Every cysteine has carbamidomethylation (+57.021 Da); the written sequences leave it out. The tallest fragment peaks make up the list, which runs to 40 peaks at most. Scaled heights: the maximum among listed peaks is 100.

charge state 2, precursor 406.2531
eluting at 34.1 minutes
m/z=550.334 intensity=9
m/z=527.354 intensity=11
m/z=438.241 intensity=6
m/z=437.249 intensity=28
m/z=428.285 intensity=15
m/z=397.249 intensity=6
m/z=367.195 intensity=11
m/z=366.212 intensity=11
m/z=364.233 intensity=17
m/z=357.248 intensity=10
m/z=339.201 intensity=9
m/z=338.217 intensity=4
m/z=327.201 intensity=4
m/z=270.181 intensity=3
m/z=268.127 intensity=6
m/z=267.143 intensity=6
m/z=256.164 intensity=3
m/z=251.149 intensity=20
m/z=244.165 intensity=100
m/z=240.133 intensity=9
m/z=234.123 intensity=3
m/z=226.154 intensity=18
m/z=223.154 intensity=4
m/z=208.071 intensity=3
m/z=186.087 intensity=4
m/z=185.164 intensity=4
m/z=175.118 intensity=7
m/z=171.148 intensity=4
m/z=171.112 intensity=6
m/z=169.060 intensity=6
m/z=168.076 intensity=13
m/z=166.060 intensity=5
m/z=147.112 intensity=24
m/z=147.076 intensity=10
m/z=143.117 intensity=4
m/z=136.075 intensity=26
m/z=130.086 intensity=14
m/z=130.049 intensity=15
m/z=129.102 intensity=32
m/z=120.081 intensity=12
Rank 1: QGVVALPK
Match confidence: 99%
PTMs: none
Elemental formula: C37H66N10O10
Monoisotopic mass: 810.4963 Da
Precursor error: -5.8 ppm
Explained intensity: 69%
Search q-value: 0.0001
Peak labels: 147.11: y1, 244.17: y2, 357.25: y3, 428.29: y4, 527.35: y5, 186.09: b2, 129.10: y1-H2O, 130.09: y1-NH3, 226.15: y2-H2O, 168.08: b2-H2O, 169.06: b2-NH3, 267.14: b3-H2O, 268.13: b3-NH3, 366.21: b4-H2O, 367.20: b4-NH3, 437.25: b5-H2O, 550.33: b6-H2O, 397.25: precursor-H2O²⁺, 143.12: int VA-CO, 171.11: int VA, 256.16: int GVV, 270.18: int VVA, 327.20: int GVVA

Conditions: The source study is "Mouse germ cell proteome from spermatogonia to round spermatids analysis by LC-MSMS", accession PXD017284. Sample species: Mus musculus. Experimental condition: material: male germ cells; fraction: fraction 3. The peptides result from digestion with trypsin. Fragmentation was carried out by HCD, with Q Exactive HF as the instrument.